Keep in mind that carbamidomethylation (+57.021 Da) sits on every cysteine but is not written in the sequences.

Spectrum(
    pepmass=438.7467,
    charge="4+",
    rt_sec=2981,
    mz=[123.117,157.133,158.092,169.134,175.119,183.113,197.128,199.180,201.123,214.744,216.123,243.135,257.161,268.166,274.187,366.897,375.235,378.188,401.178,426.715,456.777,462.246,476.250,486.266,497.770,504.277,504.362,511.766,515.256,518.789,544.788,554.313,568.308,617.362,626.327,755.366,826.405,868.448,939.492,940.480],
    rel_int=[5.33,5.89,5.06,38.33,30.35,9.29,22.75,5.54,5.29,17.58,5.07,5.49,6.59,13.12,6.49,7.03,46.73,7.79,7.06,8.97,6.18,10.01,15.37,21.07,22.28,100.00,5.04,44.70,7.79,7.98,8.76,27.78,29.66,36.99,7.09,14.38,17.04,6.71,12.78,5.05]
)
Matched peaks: 175.12 is y1 +R, 274.19 is y2 +V, 375.24 is y3 +T, 504.28 is y4 +E, 617.36 is y5 +I, 401.18 is b3 +DRE, 626.33 is b5 +PK, 755.37 is b6 +E, 378.19 is b6++, 426.72 is b7++ +P, 476.25 is b8++ +V, 511.77 is b9++ +A, 568.31 is b10++ +L, 158.09 is y1-NH3, 257.16 is y2-NH3, 486.27 is y4-H2O, 169.13 is PV-CO internal, 183.11 is TV-H2O internal, 197.13 is PV internal, 201.12 is TV internal, 243.14 is IE internal, 268.17 is PVA internal
Match: DREPKEPVALIETVR (very high, 99%)
Modifications: none
Elemental formula: C76H130N22O25
Precursor mass error: -0.0 ppm
Bonds covered: 11 of 14
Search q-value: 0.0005
Protein match: 26S proteasome regulatory subunit RPN2 (RPN2, P32565)
Location: 907-921
Organism: Saccharomyces cerevisiae
Observed mass: 1750.958 Da
Order not fixed by the main ion series: D1-E3, P4-K5

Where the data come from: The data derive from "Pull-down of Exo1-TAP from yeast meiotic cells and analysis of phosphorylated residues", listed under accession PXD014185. The sample material stems from Saccharomyces cerevisiae. The digest was prepared with trypsin. Fragmentation: HCD; instrument: Q Exactive HF-X.